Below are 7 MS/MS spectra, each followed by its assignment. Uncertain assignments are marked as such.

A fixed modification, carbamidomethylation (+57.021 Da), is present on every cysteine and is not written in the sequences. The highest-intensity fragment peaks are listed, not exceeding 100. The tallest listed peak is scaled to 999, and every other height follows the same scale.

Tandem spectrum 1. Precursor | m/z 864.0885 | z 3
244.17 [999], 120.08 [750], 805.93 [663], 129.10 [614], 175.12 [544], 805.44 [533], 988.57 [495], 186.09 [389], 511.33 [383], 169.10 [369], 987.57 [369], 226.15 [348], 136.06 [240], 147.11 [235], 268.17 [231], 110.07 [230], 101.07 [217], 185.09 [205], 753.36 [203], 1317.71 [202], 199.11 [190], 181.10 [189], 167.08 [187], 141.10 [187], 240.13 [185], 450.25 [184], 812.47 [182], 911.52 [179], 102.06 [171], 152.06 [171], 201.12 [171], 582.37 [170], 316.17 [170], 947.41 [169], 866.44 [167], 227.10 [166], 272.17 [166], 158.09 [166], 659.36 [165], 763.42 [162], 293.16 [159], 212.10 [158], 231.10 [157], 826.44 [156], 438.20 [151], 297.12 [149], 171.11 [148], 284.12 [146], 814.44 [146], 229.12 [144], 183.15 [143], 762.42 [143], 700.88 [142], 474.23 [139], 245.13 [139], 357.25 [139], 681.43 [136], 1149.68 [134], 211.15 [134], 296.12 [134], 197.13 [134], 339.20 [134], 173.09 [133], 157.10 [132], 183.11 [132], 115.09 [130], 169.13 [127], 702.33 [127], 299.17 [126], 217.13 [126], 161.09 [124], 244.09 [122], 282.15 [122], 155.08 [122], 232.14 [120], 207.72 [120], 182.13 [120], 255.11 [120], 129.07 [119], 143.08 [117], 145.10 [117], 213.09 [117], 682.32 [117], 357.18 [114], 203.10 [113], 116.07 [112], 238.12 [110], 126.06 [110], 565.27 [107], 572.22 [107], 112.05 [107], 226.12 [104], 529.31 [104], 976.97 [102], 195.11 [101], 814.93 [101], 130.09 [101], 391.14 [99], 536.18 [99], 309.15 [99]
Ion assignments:
| m/z | ion |
|---|---|
| 147.11 | y1+ +K |
| 244.17 | y2+ +P |
| 511.33 | y5+ +PAV |
| 582.37 | y6+ +A |
| 681.43 | y7+ +V |
| 911.52 | y9+ +TE |
| 143.08 | b2+ +AA |
| 536.18 | b5+ +S(ph)PE |
| 129.10 | y1-H2O+ |
| 130.09 | y1-NH3+ |
| 226.15 | y2-H2O+ |
| 212.10 | b3-H3PO4+ |
| 309.15 | b4-H3PO4+ |
| 438.20 | b5-H3PO4+ |
| 682.32 | b7-H3PO4+ |
| 753.36 | b8-H3PO4+ |
| 866.44 | b9-H3PO4+ |
| 115.09 | a2+ |
| 240.13 | internal APA |
| 268.17 | internal VAP |
| 316.17 | internal PFA |
| 339.20 | internal VAPA |
| 101.07 | Q immonium |
| 102.06 | E immonium |
| 120.08 | F immonium |
ID: AAS(ph)PEPFALEGQVDSVTEVAPAVPK isolated at M+1 - 95%
Monoisotopic mass: 2588.2411 Da
Matched intensity: 33%
Species: Neurospora crassa
Observed mass: 2589.244 Da (M+1 peak)

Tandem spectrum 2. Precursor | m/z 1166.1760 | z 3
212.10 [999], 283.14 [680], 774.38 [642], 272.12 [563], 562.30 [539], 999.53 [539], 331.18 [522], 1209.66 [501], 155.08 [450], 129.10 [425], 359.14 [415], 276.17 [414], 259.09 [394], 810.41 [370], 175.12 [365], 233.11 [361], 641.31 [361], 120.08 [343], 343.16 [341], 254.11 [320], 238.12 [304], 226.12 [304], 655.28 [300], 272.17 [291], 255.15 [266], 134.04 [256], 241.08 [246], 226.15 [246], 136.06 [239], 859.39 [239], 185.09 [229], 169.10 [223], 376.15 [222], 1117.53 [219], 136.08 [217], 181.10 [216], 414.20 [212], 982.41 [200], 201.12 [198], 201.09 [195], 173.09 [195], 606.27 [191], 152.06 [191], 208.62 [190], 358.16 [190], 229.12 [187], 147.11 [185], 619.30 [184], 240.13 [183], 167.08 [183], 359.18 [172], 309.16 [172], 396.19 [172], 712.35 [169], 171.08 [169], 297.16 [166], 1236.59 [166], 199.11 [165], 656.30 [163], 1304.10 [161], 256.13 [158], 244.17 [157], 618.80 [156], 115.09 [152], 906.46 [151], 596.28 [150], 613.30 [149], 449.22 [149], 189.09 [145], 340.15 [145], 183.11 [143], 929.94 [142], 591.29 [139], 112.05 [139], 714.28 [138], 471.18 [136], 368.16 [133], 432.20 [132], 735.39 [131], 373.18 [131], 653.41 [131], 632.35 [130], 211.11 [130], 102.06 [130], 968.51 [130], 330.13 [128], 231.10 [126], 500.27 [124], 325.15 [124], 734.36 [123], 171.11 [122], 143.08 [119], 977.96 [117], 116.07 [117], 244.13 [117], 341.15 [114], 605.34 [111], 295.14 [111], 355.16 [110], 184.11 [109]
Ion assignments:
| m/z | ion |
|---|---|
| 175.12 | y1+ +R |
| 276.17 | y2+ +T |
| 562.30 | y5+ +AQS |
| 774.38 | y7+ +PD |
| 999.53 | y9+ +PK |
| 500.27 | y9++ |
| 1209.66 | y11+ +PL |
| 605.34 | y11++ |
| 977.96 | y18++ |
| 189.09 | b2+ +ST |
| 1304.10 | y25-NH3++ |
| 171.08 | b2-H2O+ |
| 272.12 | b3-H2O+ |
| 343.16 | b4-H2O+ |
| 414.20 | b5-H2O+ |
| 226.12 | internal TAA-H2O |
| 240.13 | internal PAA |
| 244.13 | internal TAA |
| 330.13 | internal AEE |
| 102.06 | E immonium |
ID: STTAAEET(ph)PAALSDDGEDDDDVPLPKPDAQSTR isolated at M+2 - 40% / STTAAEETPAALS(ph)DDGEDDDDVPLPKPDAQSTR isolated at M+2 - 35% / STT(ph)AAEETPAALSDDGEDDDDVPLPKPDAQSTR isolated at M+2 - 5% / S(ph)TTAAEETPAALSDDGEDDDDVPLPKPDAQSTR isolated at M+2 - 5%
Species: Neurospora crassa
Observed mass: 3495.506 Da (M+2 peak)

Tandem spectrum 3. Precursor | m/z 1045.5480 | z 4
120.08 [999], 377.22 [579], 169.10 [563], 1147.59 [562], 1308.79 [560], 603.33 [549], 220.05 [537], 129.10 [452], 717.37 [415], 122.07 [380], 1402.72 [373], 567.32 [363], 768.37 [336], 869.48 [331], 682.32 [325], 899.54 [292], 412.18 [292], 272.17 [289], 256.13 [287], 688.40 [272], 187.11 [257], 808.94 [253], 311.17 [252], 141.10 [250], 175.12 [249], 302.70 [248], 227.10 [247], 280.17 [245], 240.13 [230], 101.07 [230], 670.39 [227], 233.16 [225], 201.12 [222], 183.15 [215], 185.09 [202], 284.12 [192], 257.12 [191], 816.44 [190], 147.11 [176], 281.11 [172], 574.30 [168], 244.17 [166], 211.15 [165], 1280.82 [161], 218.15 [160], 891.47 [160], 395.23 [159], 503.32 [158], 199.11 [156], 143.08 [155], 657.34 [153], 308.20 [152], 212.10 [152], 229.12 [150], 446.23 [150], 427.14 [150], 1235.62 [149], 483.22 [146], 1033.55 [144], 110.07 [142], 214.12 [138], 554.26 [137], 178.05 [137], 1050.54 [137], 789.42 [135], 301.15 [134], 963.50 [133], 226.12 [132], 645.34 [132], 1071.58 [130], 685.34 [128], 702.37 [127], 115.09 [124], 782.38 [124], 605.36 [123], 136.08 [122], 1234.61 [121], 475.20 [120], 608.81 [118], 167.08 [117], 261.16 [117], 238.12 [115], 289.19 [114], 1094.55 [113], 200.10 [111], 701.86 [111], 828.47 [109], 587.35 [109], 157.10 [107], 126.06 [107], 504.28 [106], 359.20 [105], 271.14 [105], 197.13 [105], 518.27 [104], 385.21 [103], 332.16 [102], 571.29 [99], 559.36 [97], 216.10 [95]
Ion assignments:
| m/z | ion |
|---|---|
| 175.12 | y1+ +R |
| 272.17 | y2+ +P |
| 359.20 | y3+ +S |
| 603.33 | y5+ +PF |
| 717.37 | y6+ +N |
| 816.44 | y7+ +V |
| 963.50 | y8+ +F |
| 1050.54 | y9+ +S |
| 1147.59 | y10+ +P |
| 574.30 | y10++ |
| 1234.61 | y11+ +S |
| 1402.72 | y13+ +PA |
| 701.86 | y13++ |
| 808.94 | y15++ +IT |
| 1094.55 | y20++ |
| 261.16 | b2+ +FI |
| 899.54 | b7+ |
| 605.36 | b10++ +PNV |
| 1308.79 | b11+ +V |
| 608.81 | y11-H2O++ |
| 233.16 | a2+ |
| 238.12 | internal PAS-H2O |
| 256.13 | internal PAS |
| 257.12 | internal GQA |
| 271.14 | internal QAA |
| 284.12 | internal PEG |
| 308.20 | internal PPL |
| 311.17 | internal PNV |
| 332.16 | internal PSF |
| 412.18 | internal PEGQ |
| 475.20 | internal PPLS(ph) |
| 483.22 | internal PEGQA |
| 554.26 | internal PEGQAA |
| 567.32 | internal PITPAS |
| 685.34 | internal PPLS(ph)PI |
| 101.07 | Q immonium |
| 120.08 | F immonium |
| 702.37 | y13++ isotope |
| 1235.62 | y11+ isotope |
ID: FIQQLIRPNVVPEGQAAQPPLS(ph)PITPASPSFVNPFSPR isolated at M+2 - 65% / FIQQLIRPNVVPEGQAAQPPLSPIT(ph)PASPSFVNPFSPR isolated at M+2 - 20%
Species: Neurospora crassa
Observed mass: 4178.163 Da (M+2 peak)

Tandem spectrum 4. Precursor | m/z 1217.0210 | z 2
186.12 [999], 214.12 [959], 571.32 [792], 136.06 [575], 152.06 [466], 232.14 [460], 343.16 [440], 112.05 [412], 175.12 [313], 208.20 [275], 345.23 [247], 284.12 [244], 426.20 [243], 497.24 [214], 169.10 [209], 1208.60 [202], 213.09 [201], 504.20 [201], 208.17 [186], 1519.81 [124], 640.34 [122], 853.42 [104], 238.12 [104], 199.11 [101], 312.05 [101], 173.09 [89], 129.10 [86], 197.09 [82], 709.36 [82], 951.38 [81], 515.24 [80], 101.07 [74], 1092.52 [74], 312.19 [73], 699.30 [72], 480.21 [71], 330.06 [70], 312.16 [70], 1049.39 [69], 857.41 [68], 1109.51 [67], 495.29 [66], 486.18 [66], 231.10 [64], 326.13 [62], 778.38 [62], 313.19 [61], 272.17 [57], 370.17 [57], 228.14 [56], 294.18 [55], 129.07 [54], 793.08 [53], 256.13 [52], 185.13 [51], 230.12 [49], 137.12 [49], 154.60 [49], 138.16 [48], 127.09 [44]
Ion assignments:
| m/z | ion |
|---|---|
| 175.12 | y1+ +R |
| 232.14 | y2+ +G |
| 345.23 | y3+ +L |
| 571.32 | y5+ +PE |
| 1049.39 | y9+ |
| 214.12 | b2+ +NV |
| 343.16 | b3+ +E |
| 515.24 | b5+ +TA |
| 640.34 | y6-H3PO4+ |
| 951.38 | y9-H3PO4+ |
| 197.09 | b2-NH3+ |
| 326.13 | b3-NH3+ |
| 426.20 | b4-H2O+ |
| 497.24 | b5-H2O+ |
| 699.30 | b7-H2O+ |
| 186.12 | a2+ |
| 173.09 | internal TA |
| 199.11 | internal PT |
| 213.09 | internal DP |
| 228.14 | internal VQ |
| 231.10 | internal ET |
| 294.18 | internal PTI-H2O |
| 312.19 | internal PTI |
| 101.07 | Q immonium |
ID: NVETASDPTIVQQGS(ph)SS(ph)PELGR isolated at M+1 - 45% / NVETASDPTIVQQGSS(ph)S(ph)PELGR isolated at M+1 - 40%
Species: Neurospora crassa
Observed mass: 2432.027 Da (M+1 peak)

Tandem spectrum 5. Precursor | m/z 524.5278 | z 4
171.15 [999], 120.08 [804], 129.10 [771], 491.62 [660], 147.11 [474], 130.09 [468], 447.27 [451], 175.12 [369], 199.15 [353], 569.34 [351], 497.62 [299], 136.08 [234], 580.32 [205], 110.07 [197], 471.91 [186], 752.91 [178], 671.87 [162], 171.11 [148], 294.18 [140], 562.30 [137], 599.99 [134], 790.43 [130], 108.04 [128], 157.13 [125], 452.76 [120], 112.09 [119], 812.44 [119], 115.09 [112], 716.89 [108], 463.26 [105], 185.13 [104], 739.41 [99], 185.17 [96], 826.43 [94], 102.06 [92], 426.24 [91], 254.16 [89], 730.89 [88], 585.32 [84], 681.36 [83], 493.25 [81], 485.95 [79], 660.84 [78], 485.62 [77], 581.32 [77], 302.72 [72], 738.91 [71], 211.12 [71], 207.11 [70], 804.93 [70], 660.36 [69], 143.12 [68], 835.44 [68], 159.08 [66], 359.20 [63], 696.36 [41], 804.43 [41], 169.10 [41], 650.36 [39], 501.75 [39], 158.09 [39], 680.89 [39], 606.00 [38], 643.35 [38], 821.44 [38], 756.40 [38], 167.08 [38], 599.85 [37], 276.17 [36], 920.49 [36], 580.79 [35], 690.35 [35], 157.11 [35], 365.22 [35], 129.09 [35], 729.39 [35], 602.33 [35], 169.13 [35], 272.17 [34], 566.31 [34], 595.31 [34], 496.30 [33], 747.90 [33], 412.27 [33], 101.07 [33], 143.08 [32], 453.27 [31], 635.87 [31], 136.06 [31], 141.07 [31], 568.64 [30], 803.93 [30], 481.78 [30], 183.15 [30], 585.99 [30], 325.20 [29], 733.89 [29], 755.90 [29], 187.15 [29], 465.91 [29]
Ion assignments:
| m/z | ion |
|---|---|
| 147.11 | y1+ +K |
| 294.18 | y2+ +F |
| 365.22 | y3+ +A |
| 650.36 | y6+ +PTS |
| 920.49 | y9+ +GGR |
| 199.15 | b2+ +VV |
| 129.10 | y1-H2O+ |
| 130.09 | y1-NH3+ |
| 276.17 | y2-H2O+ |
| 171.15 | a2+ |
| 325.20 | internal ARP |
| 412.27 | internal IAAR |
| 101.07 | Q immonium |
| 112.09 | R-NH3 immonium |
| 120.08 | F immonium |
ID: VVIAARPTS(ph)AQGGRPTSAFK isolated at M+1 - 45% / VVIAARPT(ph)SAQGGRPTSAFK isolated at M+1 - 15%
Observed mass: 2094.082 Da (M+1 peak)

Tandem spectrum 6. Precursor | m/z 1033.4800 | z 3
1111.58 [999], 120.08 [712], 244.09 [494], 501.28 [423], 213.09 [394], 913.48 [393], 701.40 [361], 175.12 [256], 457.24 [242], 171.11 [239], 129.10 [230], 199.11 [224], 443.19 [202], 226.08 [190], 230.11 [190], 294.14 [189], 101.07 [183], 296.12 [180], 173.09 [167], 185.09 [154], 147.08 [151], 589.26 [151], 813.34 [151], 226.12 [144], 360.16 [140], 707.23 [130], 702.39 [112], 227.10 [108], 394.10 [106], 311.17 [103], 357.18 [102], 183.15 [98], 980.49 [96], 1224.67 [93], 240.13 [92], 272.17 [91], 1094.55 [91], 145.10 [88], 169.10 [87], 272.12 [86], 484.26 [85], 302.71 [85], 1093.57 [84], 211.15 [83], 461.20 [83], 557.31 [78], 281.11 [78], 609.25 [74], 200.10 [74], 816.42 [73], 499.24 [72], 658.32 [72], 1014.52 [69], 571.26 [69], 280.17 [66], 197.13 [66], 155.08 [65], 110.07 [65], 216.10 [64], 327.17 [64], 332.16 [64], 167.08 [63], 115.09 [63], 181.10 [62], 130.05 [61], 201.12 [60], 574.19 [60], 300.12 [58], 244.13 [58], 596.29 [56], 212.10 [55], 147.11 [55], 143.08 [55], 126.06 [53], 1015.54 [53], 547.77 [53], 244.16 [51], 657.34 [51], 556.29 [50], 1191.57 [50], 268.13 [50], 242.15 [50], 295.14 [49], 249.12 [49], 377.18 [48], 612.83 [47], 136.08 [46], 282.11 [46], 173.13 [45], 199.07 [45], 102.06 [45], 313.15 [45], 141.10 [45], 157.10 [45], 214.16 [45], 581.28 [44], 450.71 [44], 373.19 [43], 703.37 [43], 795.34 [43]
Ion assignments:
| m/z | ion |
|---|---|
| 175.12 | y1+ +R |
| 450.71 | y9++ |
| 499.24 | y10++ +P |
| 547.77 | y11++ +P |
| 1191.57 | y12+ +P |
| 596.29 | y12++ |
| 102.06 | a1+ |
| 173.09 | a2+ |
| 101.07 | Q immonium |
| 110.07 | H immonium |
| 120.08 | F immonium |
ID: EALS(ph)AFSSPHVSIQ(deam)PFQPPPPPNSASGDR - 15% / EALS(ph)AFSSPHVSIQPFQ(deam)PPPPPNSASGDR - 15% / EALS(ph)AFSSPHVSIQPFQPPPPPNSASGDR isolated at M+1 - 10% / PAEVEAGWAYEMDGSNRPGPPAELSGGTPR - 5%
Observed mass: 3097.418 Da

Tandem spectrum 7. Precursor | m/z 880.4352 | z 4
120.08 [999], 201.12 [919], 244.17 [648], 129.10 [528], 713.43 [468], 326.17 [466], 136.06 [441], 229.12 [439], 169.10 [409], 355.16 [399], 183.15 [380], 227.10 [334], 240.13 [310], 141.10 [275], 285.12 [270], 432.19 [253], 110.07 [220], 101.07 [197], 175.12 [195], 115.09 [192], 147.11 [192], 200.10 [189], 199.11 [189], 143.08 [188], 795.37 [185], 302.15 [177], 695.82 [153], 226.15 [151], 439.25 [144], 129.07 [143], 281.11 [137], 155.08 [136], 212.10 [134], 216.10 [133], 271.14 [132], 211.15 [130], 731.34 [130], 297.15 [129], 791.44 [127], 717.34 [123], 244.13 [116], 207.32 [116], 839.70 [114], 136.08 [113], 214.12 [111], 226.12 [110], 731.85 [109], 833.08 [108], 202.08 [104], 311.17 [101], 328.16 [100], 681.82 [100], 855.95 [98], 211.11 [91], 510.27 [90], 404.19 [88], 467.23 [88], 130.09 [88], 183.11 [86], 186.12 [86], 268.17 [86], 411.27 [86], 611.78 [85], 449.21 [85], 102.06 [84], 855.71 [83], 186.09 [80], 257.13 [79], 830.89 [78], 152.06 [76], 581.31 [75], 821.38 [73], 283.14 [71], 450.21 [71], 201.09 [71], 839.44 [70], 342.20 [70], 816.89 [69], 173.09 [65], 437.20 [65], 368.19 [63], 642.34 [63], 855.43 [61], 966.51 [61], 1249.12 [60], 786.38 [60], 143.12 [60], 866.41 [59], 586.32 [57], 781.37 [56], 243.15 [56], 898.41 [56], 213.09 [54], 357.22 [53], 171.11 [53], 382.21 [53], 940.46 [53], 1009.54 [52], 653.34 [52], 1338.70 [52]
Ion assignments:
| m/z | ion |
|---|---|
| 147.11 | y1+ +K |
| 244.17 | y2+ +P |
| 791.44 | y15++ |
| 216.10 | b2+ +TN |
| 129.10 | y1-H2O+ |
| 130.09 | y1-NH3+ |
| 226.15 | y2-H2O+ |
| 411.27 | y4-NH3+ |
| 285.12 | b3-H3PO4+ |
| 432.19 | b4-H3PO4+ |
| 898.41 | b9-H3PO4+ |
| 855.43 | prec-H3PO4++++ |
| 101.07 | Q immonium |
| 102.06 | E immonium |
| 110.07 | H immonium |
| 120.08 | F immonium |
ID: TNS(ph)FPNGPTPEQPIDIFPAVTHFTDAITALPK isolated at M+2 - 35% / TNSFPNGPT(ph)PEQPIDIFPAVTHFTDAITALPK isolated at M+2 - 15%
Observed mass: 3517.712 Da (M+2 peak)

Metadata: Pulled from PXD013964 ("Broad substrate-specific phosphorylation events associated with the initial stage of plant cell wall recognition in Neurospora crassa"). Taxonomy: Neurospora crassa. Proteins were proteolysed with trypsin. Which instrument? Q Exactive.